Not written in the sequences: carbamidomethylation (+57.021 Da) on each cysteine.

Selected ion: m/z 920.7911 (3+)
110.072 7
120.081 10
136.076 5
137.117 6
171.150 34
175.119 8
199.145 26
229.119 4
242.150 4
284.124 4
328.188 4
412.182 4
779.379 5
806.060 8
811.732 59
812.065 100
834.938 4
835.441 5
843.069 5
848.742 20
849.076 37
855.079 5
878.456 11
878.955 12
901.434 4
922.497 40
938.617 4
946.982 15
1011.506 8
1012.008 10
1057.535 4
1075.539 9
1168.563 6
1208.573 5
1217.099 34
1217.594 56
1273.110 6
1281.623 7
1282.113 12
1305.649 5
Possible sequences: {"VVEPGEQEHSFAFNIMEIQPFRR": "good"}
Organism: Homo sapiens | Stretches of unproven order: G5-E6, F11-R22
Peak identities: 175.119 (y1) | 834.938 (y13^2) | 878.456 (y14^2) | 946.982 (y15^2) | 1011.506 (y16^2) | 1075.539 (y17^2) | 1168.563 (y19^2) | 1217.099 (y20^2) | 811.732 (y20^3) | 1281.623 (y21^2) | 199.145 (b2) | 328.188 (b3) | 1208.573 (y20-NH3^2) | 1273.110 (y21-NH3^2) | 171.150 (a2) | 284.124 (internal EPG) | 412.182 (internal PGEQ) | 110.072 (immonium H) | 120.081 (immonium F) | 812.065 (y20^3 M+1) | 835.441 (y13^2 M+1) | 878.955 (y14^2 M+1) | 1012.008 (y16^2 M+1) | 1217.594 (y20^2 M+1)

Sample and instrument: Sample: Homo sapiens. Sample details: material: cultured cells; method: SILAC triplex (light, medium, heavy), Q Exactive HCD DDA; mixed cell types: embryonic stem cells, embryonic stem cell-derived MSC, bone marrow-derived MSC; extract: chromatin-bound protein fraction; fraction: 3. The protease here was trypsin. The fragments were produced by HCD.